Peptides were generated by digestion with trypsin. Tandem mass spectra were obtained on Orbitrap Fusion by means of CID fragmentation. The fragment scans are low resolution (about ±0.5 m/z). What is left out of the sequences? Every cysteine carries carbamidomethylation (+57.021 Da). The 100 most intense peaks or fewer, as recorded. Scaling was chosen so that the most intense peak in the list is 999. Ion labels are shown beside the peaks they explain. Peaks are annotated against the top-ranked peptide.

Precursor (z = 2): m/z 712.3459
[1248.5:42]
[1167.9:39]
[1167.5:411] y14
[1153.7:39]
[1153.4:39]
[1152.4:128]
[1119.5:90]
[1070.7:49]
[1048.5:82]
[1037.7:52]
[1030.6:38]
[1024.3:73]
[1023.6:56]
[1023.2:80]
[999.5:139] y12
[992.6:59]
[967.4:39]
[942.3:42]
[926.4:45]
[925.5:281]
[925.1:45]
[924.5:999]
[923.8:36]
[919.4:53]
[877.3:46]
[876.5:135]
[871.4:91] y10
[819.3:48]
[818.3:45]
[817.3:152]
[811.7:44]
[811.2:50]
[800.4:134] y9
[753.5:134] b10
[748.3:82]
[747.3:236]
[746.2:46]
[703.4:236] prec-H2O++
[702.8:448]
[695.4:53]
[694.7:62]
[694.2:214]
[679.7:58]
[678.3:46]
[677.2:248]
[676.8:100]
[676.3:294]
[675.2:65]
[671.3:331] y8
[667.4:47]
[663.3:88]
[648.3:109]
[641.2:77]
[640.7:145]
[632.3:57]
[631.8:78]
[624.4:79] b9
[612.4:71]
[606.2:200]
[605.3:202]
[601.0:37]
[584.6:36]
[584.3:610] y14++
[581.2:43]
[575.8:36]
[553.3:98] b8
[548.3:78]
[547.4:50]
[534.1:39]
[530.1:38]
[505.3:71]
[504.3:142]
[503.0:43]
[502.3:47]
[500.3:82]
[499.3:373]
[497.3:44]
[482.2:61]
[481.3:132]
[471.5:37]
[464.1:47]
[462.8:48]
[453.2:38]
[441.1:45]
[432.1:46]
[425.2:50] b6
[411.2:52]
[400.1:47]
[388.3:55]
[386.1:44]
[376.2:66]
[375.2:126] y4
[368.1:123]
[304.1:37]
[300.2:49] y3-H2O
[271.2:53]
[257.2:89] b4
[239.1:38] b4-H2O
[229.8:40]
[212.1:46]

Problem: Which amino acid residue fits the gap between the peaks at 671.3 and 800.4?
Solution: Between the peaks lies a gap of 129.1, matching glutamate (E), for which the residue mass is 129.0.

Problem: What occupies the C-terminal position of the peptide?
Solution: Lysine, i.e. K.

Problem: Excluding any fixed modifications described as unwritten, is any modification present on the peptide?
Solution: Modifications to report: none.

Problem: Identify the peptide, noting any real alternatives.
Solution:
* GGAAPAGAAEPAAGGGNK 0.99

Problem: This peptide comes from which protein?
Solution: Protein kinase domain-containing protein (AB1Y20_006453, A0AB34IYU2), residues 391 to 408.